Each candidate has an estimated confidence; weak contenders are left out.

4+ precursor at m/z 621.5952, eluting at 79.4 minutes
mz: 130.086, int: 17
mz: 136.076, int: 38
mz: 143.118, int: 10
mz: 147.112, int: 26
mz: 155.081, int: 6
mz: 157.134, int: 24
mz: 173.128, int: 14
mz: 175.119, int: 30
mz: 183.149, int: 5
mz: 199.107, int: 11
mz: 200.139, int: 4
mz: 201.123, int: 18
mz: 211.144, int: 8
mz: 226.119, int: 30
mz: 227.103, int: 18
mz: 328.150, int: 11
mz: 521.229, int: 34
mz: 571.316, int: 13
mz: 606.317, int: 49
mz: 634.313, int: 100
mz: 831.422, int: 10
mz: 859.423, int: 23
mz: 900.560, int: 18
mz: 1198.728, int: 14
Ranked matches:
  RFC(+57.02)GLPQPETVGQLGTVLRNLK, probability 90%
Molecular formula: C109H183N33O31S
Mass error: +1.5 ppm
Share of listed intensity explained: 75%
Bond coverage: 6 of 21
Source protein: Myeloperoxidase (MPO, P05164)
Location: 604-625
Species: Homo sapiens
Measured neutral mass: 2482.352 Da
Annotated peaks: y1-NH3+ (130.086) | y1+ (147.112) | internal-TV-CO (173.128) | internal-LP-CO (183.149) | internal-PE-CO (199.107) | internal-TV (201.123) | internal-LP (211.144) | internal-PQ (226.119) | internal-PE (227.103) | internal-PET (328.150) | b4+ (521.229) | a5+ (606.317) | b5+ (634.313) | b7+ (859.423) | y8+ (900.560) | y11+ (1198.728)

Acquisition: Sample origin: Homo sapiens. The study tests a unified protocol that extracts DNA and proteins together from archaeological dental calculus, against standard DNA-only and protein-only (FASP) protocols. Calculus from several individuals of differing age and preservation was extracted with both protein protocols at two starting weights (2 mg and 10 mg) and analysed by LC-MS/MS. Conditions of this sample: material: archaeological dental calculus. Proteolysis: trypsin. Spectra were acquired on Q Exactive.